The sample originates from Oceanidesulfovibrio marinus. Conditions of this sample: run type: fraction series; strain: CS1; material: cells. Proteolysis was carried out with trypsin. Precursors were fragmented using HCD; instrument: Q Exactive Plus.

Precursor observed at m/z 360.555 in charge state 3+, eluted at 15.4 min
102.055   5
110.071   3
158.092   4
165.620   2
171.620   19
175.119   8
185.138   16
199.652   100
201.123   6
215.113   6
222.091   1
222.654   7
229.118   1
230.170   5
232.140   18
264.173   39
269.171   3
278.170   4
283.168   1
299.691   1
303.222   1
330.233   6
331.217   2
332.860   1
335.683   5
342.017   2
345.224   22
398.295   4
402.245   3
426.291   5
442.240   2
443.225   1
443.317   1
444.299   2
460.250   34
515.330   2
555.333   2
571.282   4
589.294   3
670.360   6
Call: [+229.1629]-TPHLINR (prob. 90%)
Modifications: a TMT 6/10/11-plex tag on the N-terminus | Calculated mass: 1078.6450 Da | Measured neutral mass: 1078.643 Da | Order not shown by the fragments: P2-H3, I5-N6
Fragment ions: 110.071 (immonium H), 158.092 (y1-NH3), 175.119 (y1), 230.170 (cleaved tag), 283.168 (b3++), 303.222 (a1), 331.217 (b1), 402.245 (y3), 515.330 (y4)